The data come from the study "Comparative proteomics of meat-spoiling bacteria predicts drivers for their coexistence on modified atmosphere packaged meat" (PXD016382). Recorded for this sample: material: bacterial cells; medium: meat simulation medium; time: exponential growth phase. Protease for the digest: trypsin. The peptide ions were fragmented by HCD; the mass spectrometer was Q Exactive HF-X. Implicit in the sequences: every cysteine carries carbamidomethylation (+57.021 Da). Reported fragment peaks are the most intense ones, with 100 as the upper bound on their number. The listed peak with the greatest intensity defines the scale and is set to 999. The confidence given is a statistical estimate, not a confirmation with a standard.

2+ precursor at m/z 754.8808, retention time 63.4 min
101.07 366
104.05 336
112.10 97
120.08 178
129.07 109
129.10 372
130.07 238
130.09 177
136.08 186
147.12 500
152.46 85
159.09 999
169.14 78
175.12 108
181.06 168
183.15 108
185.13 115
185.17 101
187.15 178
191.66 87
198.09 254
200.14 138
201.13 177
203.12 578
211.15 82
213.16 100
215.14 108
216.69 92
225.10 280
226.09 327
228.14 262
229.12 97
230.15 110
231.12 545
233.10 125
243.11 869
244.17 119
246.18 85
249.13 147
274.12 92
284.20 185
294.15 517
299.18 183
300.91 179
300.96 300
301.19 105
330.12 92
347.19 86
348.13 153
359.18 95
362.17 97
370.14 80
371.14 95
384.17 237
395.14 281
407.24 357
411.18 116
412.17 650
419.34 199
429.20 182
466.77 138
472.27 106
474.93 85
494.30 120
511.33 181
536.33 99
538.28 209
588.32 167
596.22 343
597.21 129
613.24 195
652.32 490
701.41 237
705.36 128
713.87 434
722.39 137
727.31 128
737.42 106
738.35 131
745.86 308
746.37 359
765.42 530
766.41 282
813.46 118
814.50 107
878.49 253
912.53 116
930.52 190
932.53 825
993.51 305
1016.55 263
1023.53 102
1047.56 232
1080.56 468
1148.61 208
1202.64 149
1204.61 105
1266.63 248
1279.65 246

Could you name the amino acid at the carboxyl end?
Lysine, written K.

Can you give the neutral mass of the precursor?
1507.747 Da, i.e. (m/z − 1.00728) × 2.

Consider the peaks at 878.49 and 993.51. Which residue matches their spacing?
Difference 115.02, in line with aspartate (D) (residue mass 115.03).

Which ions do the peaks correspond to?
101.07,a1
104.05,imm(M)
129.10,y1-H2O
130.09,y1-NH3
147.12,y1
159.09,imm(W)
225.10,b2-H2O
226.09,b2-NH3
230.15,y2-CH4SO
243.11,b2
294.15,y2
359.18,int(LNM)
407.24,y3
411.18,b3-H2O
412.17,b3-NH3
429.20,b3
472.27,int(ILNM)
538.28,y4
588.32,y5-CH4SO
613.24,b5-H2O
652.32,y5
701.41,y6-CH4SO
727.31,b6-NH3
745.86,precursor-H2O 2+
765.42,y6
814.50,y7-CH4SO
878.49,y7
993.51,y8
1080.56,y9
1202.64,y10-CH4SO
1266.63,y10

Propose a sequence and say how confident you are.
{"QNWSDILNMLM(ox)K": "99%"}

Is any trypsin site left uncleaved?
No.

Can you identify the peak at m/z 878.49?
The ion y7 gives the peak at m/z 878.49; it corresponds to the last 7 residues (ILNMLMK), charge 1+.

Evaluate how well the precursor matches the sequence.
m/z calculated: 754.8654. Resulting error: +20.4 ppm.